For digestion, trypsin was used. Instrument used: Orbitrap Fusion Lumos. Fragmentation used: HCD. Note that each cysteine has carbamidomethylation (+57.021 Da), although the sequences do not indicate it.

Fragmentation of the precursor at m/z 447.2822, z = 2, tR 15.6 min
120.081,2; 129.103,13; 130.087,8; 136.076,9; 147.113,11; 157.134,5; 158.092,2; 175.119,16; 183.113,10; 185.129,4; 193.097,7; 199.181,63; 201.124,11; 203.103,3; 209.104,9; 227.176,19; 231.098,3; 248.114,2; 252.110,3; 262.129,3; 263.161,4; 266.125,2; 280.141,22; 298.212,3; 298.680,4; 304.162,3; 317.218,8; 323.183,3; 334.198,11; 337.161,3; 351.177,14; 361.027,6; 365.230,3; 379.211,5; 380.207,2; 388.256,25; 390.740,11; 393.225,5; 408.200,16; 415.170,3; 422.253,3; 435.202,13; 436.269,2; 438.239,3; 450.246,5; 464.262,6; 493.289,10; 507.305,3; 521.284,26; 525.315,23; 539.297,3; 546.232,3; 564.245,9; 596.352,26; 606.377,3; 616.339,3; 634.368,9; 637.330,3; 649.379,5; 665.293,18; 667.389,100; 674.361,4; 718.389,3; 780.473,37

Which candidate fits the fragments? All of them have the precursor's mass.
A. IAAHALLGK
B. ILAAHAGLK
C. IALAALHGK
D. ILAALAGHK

Answer: B
Ion matches (b and y): 7 for A, 14 for B, 9 for C and 11 for D.

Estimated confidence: 99%
Annotated peaks: 667.389 y7 | 199.181 a2 | 780.473 y8 | 596.352 y6 | 388.256 y4 | 525.315 y5 | 280.141 int. AAH | 227.176 b2 | 351.177 int. AAHA | 129.103 y1-H2O | 147.113 y1 | 390.740 y8(2+) | 334.198 y7(2+) | 209.104 int. AH | 634.368 b7 | 130.087 y1-NH3 | 317.218 y3 | 157.134 int. LA-CO | 379.211 int. HAGL | 393.225 int. LAAH | 263.161 y5(2+) | 298.680 y6(2+) | 185.129 int. LA | 298.212 b3 | 337.161 int. AHAG | 606.377 a7 | 266.125 int. HAG